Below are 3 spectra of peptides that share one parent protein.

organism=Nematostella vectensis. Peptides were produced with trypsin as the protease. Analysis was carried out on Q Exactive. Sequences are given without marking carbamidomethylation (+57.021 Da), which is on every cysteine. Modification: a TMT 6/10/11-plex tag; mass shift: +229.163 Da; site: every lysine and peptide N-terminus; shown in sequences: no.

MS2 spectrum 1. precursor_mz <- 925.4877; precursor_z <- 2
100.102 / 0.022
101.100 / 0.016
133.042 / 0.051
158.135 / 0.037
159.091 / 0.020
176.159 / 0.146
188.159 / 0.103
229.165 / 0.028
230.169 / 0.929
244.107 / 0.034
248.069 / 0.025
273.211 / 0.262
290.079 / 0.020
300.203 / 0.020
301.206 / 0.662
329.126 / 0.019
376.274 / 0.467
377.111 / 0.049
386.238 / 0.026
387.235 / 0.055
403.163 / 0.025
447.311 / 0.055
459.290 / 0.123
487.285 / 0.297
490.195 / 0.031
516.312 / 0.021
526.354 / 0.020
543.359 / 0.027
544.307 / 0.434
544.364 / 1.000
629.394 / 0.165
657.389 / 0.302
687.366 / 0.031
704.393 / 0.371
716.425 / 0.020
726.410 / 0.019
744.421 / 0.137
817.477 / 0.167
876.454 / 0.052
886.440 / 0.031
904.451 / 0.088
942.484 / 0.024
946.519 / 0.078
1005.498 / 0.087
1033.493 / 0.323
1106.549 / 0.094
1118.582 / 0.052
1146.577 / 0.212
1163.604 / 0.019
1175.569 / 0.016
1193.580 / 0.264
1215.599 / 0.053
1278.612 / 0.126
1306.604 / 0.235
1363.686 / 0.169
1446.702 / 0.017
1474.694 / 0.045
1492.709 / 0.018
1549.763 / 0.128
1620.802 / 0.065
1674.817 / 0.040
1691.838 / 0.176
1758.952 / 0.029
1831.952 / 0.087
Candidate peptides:
1. AWGISCELCPAK - very strong
Matched peaks: {"y3": 544.364, "whole tag": 230.169, "b1": 301.206, "y1": 376.274, "b3": 544.307, "y4": 704.393, "b7": 1033.493, "b4": 657.389, "b2": 487.285, "y8": 1193.580, "a1": 273.211, "b9": 1306.604, "b8": 1146.577, "y10": 1363.686, "y5": 817.477, "a4": 629.394, "b5": 744.421, "y11": 1549.763, "a9": 1278.612, "a2": 459.290, "y7": 1106.549, "b6": 904.451, "a7": 1005.498, "y6": 946.519, "y2": 447.311, "a8": 1118.582, "a6": 876.454, "immonium C(cam)": 133.042, "int SCE": 377.111, "b11": 1474.694, "int WG": 244.107, "y4-NH3": 687.366, "int ISCE": 490.195, "b6-H2O": 886.440, "int CEL": 403.163, "int SC": 248.069, "a3": 516.312, "immonium W": 159.091, "a5": 716.425, "y3-H2O": 526.354, "int CE": 290.079, "int CPA": 329.126, "b5-H2O": 726.410, "a11": 1446.702, "y8-H2O": 1175.569}

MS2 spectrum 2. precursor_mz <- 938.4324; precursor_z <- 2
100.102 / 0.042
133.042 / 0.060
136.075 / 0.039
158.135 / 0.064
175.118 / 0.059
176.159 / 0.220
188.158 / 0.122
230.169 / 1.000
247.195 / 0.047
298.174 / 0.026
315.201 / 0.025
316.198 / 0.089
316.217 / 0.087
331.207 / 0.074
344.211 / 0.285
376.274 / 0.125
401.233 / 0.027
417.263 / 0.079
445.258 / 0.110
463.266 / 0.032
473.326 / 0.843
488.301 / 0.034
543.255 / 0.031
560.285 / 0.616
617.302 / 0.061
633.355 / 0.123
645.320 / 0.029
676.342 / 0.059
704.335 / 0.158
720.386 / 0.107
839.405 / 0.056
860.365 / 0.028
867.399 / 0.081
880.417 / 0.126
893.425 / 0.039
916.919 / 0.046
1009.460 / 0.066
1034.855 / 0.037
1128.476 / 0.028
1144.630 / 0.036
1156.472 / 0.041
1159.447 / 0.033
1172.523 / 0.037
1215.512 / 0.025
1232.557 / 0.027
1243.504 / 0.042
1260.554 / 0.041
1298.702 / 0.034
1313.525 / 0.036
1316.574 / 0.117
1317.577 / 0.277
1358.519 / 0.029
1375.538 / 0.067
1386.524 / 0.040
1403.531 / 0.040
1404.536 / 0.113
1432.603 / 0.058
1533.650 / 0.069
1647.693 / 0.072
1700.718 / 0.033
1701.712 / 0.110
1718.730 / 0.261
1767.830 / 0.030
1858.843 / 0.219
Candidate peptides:
1. NTDGSYECSCPK - very strong
Matched peaks: {"whole tag": 230.169, "y2": 473.326, "b3": 560.285, "b1": 344.211, "b5": 704.335, "y5": 880.417, "y1": 376.274, "y3": 633.355, "y9": 1316.574, "b2": 445.258, "y4": 720.386, "a1": 316.217, "b6": 867.399, "a2": 417.263, "a10": 1375.538, "y6": 1009.460, "b4": 617.302, "immonium C(cam)": 133.042, "a5": 676.342, "a6": 839.405, "b9": 1243.504, "b8": 1156.472, "b10": 1403.531, "immonium Y": 136.075, "y7": 1172.523, "b3-NH3": 543.255, "a8": 1128.476, "a9": 1215.512}

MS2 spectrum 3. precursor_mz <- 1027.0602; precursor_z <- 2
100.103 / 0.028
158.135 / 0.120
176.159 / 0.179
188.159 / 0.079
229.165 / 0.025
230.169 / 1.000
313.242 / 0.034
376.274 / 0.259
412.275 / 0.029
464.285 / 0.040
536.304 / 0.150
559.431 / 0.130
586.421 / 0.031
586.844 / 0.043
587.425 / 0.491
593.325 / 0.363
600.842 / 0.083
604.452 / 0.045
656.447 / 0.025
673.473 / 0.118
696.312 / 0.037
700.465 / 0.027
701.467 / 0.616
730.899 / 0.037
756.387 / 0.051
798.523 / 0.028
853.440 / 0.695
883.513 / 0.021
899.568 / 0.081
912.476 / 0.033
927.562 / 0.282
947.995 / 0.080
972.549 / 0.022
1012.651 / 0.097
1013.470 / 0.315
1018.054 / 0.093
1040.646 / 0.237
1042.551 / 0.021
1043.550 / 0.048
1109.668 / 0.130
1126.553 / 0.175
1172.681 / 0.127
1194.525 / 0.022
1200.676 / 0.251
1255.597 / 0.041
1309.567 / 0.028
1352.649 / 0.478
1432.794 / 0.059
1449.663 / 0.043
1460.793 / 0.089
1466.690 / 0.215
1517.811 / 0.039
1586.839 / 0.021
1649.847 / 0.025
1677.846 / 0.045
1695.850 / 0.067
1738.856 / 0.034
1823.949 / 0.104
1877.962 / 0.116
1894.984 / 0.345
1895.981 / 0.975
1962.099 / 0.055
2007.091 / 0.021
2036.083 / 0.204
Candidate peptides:
1. KNPELCPYGCK - very strong
Matched peaks: {"whole tag": 230.169, "y5": 853.440, "b2": 701.467, "b1": 587.425, "y9": 1352.649, "y3": 593.325, "y6": 1013.470, "b4": 927.562, "y1": 376.274, "b6": 1200.676, "b5": 1040.646, "y10": 1466.690, "y7": 1126.553, "y2": 536.304, "a1": 559.431, "a6": 1172.681, "a2": 673.473, "a5": 1012.651, "parent-H2O++": 1018.054, "b8": 1460.793, "b6++": 600.842, "a4": 899.568, "a8": 1432.794, "y4": 756.387, "b10": 1677.846, "y10-NH3": 1449.663, "y8": 1255.597, "b9": 1517.811, "b8++": 730.899, "b3": 798.523, "a10": 1649.847}

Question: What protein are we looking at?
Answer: Uncharacterized protein (NEMVEDRAFT_v1g212, A7SBZ1).

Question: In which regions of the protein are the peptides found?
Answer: KNPELCPYGCK (495-505), AWGISCELCPAK (607-618), NTDGSYECSCPK (685-696).

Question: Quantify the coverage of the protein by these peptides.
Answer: They account for 35 of the protein's 727 residues (5%).